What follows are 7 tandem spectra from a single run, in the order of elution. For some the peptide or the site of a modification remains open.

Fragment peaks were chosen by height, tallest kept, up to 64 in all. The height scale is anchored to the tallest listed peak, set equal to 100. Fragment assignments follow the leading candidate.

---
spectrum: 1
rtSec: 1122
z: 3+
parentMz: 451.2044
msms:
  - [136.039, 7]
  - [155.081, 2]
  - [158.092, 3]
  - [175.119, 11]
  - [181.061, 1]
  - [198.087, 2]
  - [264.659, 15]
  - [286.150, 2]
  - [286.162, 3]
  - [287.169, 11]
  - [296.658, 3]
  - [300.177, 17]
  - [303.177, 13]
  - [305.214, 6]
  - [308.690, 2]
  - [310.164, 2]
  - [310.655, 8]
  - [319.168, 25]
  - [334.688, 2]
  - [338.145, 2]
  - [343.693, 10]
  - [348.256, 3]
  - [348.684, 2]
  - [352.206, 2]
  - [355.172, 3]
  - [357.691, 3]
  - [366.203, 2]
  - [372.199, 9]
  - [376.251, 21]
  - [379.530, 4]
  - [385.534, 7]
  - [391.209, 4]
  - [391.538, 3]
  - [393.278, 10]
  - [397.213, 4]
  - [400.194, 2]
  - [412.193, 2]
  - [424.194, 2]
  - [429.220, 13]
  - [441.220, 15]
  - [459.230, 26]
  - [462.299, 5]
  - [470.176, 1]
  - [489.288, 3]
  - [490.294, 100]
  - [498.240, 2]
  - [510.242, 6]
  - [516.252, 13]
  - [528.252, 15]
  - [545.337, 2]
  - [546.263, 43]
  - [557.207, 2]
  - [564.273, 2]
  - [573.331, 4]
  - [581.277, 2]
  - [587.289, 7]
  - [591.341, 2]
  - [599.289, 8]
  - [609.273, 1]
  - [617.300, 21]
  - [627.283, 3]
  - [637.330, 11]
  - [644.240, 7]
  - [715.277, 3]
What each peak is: 175.12 [y1 +R], 303.18 [y2 +Q], 470.18 [y3 +S[+79.9663]], 557.21 [y4 +S], 644.24 [y5 +S], 715.28 [y6 +A], 376.25 [b1 +[+304.2071]-A], 490.29 [b2 +N], 637.33 [b3 +M[+15.9949]], 158.09 [y1-NH3], 286.15 [y2-NH3], 372.20 [y3-H3PO4], 459.23 [y4-H3PO4], 546.26 [y5-H3PO4], 617.30 [y6-H3PO4], 573.33 [b3-CH4SO], 348.26 [a1], 462.30 [a2], 305.21 [intact tag]
Match: [+304.2071]-ANM[+15.9949]ASSS[+79.9663]QR (secure)
Modifications: a TMTpro tag on the N-terminus, oxidation on M3 and phosphorylation on S7
Calculated monoisotopic mass: 1350.5924 Da
Explained intensity: 53%
Source protein: Centrin-2 (CETN2, P41208)
Species: Homo sapiens

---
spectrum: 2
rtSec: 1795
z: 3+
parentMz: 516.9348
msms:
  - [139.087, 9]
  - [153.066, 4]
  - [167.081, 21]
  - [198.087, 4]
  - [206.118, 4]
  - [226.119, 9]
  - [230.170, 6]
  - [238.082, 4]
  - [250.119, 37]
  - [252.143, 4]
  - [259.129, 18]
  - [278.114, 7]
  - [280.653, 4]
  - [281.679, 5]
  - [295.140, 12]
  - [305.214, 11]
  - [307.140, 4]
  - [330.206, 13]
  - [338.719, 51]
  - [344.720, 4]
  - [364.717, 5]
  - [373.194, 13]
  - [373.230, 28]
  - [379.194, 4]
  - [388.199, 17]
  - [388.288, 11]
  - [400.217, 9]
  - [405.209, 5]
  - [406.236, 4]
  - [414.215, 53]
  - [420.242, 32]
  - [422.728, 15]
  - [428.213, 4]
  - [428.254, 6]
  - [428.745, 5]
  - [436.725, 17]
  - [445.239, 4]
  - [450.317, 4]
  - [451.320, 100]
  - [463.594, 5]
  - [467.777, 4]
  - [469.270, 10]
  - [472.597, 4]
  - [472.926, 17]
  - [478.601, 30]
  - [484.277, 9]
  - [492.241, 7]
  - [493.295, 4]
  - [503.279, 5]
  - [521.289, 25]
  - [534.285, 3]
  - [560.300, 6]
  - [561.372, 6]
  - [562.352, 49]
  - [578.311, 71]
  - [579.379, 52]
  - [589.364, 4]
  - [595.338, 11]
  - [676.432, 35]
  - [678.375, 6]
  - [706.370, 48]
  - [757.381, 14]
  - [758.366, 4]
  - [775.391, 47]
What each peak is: 451.32 [y1 +K[+304.2071]], 579.38 [y2 +Q], 676.43 [y3 +P], 338.72 [y3^2], 420.24 [b1 +[+304.2071]-D], 521.29 [b2 +T], 578.31 [b3 +G], 706.37 [b4 +Q], 561.37 [y2-H2O], 562.35 [y2-NH3], 281.68 [y2-NH3^2], 330.21 [y3-NH3^2], 373.23 [y4-H3PO4^2], 503.28 [b2-H2O], 560.30 [b3-H2O], 775.39 [b5-H3PO4], 493.30 [a2], 678.38 [a4], 484.28 [precursor-H3PO4^3], 226.12 [internal PQ], 305.21 [intact tag]
Match: [+304.2071]-DTGQS[+79.9663]PQK[+304.2071] (secure)
Modifications: a TMTpro tag on the N-terminus, phosphorylation on S5 and a TMTpro tag on K8
Calculated monoisotopic mass: 1547.7842 Da
Explained intensity: 59%
Source protein: Signal-induced proliferation-associated 1-like protein 3 (SIPA1L3, O60292)
Species: Homo sapiens

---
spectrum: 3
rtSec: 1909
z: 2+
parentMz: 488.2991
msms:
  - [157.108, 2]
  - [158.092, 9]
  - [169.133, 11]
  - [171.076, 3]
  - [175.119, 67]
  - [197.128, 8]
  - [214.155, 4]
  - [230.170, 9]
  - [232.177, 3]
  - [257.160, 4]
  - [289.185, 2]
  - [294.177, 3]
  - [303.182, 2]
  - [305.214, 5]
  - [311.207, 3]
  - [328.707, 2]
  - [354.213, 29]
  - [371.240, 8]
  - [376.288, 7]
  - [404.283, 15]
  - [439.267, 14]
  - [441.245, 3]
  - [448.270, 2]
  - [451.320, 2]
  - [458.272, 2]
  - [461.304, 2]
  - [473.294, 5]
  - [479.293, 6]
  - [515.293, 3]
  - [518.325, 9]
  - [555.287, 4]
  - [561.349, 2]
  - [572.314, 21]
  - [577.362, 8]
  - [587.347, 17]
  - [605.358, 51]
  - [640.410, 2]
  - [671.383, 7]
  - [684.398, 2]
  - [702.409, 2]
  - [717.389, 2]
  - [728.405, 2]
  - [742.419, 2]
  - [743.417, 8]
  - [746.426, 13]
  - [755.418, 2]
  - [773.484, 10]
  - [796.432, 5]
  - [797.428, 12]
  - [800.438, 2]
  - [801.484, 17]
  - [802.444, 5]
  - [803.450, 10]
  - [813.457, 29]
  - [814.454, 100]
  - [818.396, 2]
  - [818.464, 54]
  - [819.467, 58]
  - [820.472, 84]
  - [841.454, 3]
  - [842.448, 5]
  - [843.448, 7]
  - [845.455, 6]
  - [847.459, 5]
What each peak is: 175.12 [y1 +R], 371.24 [y3 +PV], 458.27 [y4 +S], 515.29 [y5 +G], 572.31 [y6 +G], 404.28 [b1 +[+304.2071]-V], 461.30 [b2 +G], 518.33 [b3 +G], 605.36 [b4 +S], 702.41 [b5 +P], 801.48 [b6 +V], 157.11 [y1-H2O], 158.09 [y1-NH3], 257.16 [y2-NH3], 354.21 [y3-NH3], 441.25 [y4-NH3], 555.29 [y6-NH3], 587.35 [b4-H2O], 684.40 [b5-H2O], 376.29 [a1], 577.36 [a4], 773.48 [a6], 479.29 [precursor-H2O^2], 305.21 [intact tag]
Match: [+304.2071]-VGGSPVR (secure)
Modifications: a TMTpro tag on the N-terminus
Calculated monoisotopic mass: 974.5834 Da
Explained intensity: 38%
Source protein: Protein phosphatase 1 regulatory subunit 16A (PPP1R16A, Q96I34)
Species: Homo sapiens

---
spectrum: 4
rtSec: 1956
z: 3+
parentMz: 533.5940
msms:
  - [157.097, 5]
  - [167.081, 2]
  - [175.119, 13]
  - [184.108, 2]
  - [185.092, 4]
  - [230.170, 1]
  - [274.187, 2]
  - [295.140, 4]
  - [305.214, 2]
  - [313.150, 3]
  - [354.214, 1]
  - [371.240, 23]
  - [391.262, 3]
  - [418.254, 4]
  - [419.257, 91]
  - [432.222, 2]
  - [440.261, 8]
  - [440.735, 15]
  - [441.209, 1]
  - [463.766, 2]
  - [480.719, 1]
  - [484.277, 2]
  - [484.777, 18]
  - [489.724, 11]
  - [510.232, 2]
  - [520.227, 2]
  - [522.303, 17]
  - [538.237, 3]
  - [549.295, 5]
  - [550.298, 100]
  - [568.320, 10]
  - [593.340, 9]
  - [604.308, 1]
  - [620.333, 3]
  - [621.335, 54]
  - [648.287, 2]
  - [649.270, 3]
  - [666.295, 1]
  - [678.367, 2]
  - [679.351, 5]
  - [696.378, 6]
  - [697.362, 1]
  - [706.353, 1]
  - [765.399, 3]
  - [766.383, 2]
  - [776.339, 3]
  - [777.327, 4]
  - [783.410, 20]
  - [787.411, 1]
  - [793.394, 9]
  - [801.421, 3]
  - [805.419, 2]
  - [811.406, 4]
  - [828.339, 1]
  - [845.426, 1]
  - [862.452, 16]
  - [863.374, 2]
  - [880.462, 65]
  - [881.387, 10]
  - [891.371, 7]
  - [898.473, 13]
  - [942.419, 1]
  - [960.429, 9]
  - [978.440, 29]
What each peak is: 175.12 [y1 +R], 274.19 [y2 +V], 371.24 [y3 +P], 538.24 [y4 +S[+79.9663]], 666.30 [y5 +Q], 881.39 [y7 +SQ], 978.44 [y8 +P], 489.72 [y8^2], 419.26 [b1 +[+304.2071]-N], 550.30 [b2 +M], 621.34 [b3 +A], 805.42 [b5 +PS], 354.21 [y3-NH3], 440.26 [y4-H3PO4], 520.23 [y4-H2O], 568.32 [y5-H3PO4], 648.29 [y5-H2O], 649.27 [y5-NH3], 696.38 [y6-H3PO4], 776.34 [y6-H2O], 777.33 [y6-NH3], 783.41 [y7-H3PO4], 863.37 [y7-H2O], 880.46 [y8-H3PO4], 960.43 [y8-H2O], 440.74 [y8-H3PO4^2], 480.72 [y8-H2O^2], 604.31 [b3-NH3], 787.41 [b5-H2O], 391.26 [a1], 522.30 [a2], 593.34 [a3], 157.10 [internal PS-CO], 167.08 [internal PS-H2O], 185.09 [internal PS], 295.14 [internal PSQ-H2O], 313.15 [internal PSQ], 441.21 [internal PSQQ], 305.21 [intact tag]
Match: [+304.2071]-NMAPSQQS[+79.9663]PVR (secure)
Modifications: a TMTpro tag on the N-terminus and phosphorylation on S8
Calculated monoisotopic mass: 1597.7608 Da
Explained intensity: 83%
Source protein: Abl interactor 2 (ABI2, Q9NYB9)
Species: Homo sapiens

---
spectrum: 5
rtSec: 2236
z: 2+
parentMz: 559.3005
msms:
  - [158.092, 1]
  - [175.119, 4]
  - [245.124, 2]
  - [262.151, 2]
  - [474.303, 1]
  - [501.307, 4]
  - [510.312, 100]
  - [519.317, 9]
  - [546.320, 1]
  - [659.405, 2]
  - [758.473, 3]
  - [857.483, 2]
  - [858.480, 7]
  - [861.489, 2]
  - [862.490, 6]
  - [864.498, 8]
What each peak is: 175.12 [y1 +R], 262.15 [y2 +S], 474.30 [y4 +LV], 158.09 [y1-NH3], 245.12 [y2-NH3], 546.32 [b3-H3PO4], 659.41 [b4-H3PO4], 758.47 [b5-H3PO4], 510.31 [precursor-H3PO4^2]
Match: [+304.2071]-TAS[+79.9663]LVSR (uncertain); alternatively [+304.2071]-T[+79.9663]ASLVSR (uncertain)

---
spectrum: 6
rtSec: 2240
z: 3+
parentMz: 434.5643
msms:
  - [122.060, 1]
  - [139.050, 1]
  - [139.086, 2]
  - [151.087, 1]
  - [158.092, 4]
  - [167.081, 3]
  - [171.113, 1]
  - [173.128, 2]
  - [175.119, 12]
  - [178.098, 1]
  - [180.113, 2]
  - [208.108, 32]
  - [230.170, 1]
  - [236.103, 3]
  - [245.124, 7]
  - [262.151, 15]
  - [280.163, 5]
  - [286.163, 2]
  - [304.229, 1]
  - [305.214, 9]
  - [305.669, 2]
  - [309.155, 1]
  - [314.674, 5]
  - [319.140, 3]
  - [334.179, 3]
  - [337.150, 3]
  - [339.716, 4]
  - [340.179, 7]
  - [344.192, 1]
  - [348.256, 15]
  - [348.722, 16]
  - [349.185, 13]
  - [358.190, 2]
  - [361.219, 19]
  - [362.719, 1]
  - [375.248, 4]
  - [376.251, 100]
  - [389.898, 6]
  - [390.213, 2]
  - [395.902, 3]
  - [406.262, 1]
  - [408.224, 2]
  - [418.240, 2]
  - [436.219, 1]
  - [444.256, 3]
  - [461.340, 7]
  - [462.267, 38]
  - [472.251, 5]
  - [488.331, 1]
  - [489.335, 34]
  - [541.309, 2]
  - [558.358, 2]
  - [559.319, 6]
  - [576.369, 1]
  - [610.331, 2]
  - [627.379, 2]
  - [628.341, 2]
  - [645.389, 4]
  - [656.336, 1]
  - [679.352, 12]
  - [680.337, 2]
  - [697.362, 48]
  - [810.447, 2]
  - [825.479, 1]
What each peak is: 175.12 [y1 +R], 262.15 [y2 +S], 361.22 [y3 +V], 462.27 [y4 +T], 559.32 [y5 +P], 280.16 [y5^2], 376.25 [b1 +[+304.2071]-A], 489.34 [b2 +I], 576.37 [b3 +S], 158.09 [y1-NH3], 245.12 [y2-NH3], 344.19 [y3-NH3], 444.26 [y4-H2O], 541.31 [y5-H2O], 628.34 [y6-H3PO4], 314.67 [y6-H3PO4^2], 358.19 [y7-H3PO4^2], 558.36 [b3-H2O], 645.39 [b4-H3PO4], 348.26 [a1], 461.34 [a2], 305.21 [intact tag]
Match: [+304.2071]-AISS[+79.9663]PTVSR (secure)
Modifications: a TMTpro tag on the N-terminus and phosphorylation on S4
Calculated monoisotopic mass: 1300.6713 Da
Explained intensity: 59%
Source protein: Tubulin polymerization-promoting protein (TPPP, O94811)
Species: Homo sapiens

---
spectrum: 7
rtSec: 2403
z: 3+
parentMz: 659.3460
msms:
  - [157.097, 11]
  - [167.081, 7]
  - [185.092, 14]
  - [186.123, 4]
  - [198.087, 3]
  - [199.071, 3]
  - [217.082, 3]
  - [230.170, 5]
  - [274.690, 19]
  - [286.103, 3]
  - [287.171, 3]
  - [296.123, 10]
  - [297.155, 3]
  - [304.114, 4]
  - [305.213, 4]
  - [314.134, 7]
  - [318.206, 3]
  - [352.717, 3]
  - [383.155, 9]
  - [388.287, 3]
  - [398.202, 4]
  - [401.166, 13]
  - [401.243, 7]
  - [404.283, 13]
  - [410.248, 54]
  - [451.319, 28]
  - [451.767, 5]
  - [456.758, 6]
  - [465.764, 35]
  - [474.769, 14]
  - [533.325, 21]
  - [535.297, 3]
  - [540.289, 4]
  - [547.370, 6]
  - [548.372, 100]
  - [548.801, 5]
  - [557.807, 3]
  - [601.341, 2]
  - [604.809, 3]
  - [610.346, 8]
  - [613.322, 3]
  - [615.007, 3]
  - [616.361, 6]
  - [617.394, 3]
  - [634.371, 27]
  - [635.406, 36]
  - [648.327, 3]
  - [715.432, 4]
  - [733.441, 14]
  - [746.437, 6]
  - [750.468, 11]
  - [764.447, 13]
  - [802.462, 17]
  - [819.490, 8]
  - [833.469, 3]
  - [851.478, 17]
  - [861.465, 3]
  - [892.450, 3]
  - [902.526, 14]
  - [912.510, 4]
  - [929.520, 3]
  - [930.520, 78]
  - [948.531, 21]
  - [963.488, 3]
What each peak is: 451.32 [y1 +K[+304.2071]], 548.37 [y2 +P], 274.69 [y2^2], 635.41 [y3 +S], 318.21 [y3^2], 764.45 [y4 +E], 851.48 [y5 +S], 948.53 [y6 +P], 474.77 [y6^2], 404.28 [b1 +[+304.2071]-V], 533.33 [b2 +E], 634.37 [b3 +T], 733.44 [b4 +V], 617.39 [y3-H2O], 746.44 [y4-H2O], 833.47 [y5-H2O], 465.76 [y6-H2O^2], 616.36 [b3-H2O], 715.43 [b4-H2O], 802.46 [b5-H3PO4], 930.52 [b6-H3PO4], 157.10 [internal PS-CO], 167.08 [internal PS-H2O], 185.09 [internal PS], 199.07 [internal SE-H2O], 217.08 [internal SE], 286.10 [internal SES-H2O], 296.12 [internal PSE-H2O], 304.11 [internal SES], 314.13 [internal PSE], 401.17 [internal PSES], 305.21 [intact tag]
Match: [+304.2071]-VETVS[+79.9663]QPSESPK[+304.2071] (secure)
Modifications: a TMTpro tag on the N-terminus, phosphorylation on S5 and a TMTpro tag on K12
Calculated monoisotopic mass: 1975.0160 Da
Explained intensity: 73%
Source protein: Protein SCAF11 (SCAF11, Q99590)
Species: Homo sapiens

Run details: The sample under study is from Homo sapiens. The study builds a human iPSC-derived sensory neuron model of paclitaxel-induced axon degeneration and screens kinase inhibitors for neuroprotection, identifying STE20 kinases (MAP4K4, MINK1, TNIK) as targets. This dataset holds the 24 high-pH reversed-phase fractions of one TMTpro 18plex phosphoproteome multiplex, in which the compared conditions are mixed within each run. Conditions of this sample: run type: fraction series; extract: Fe-NTA phosphopeptide enrichment; fraction: 2. Proteins were cut into peptides with trypsin. Fragmentation was carried out by HCD, with Orbitrap Ascend as the instrument.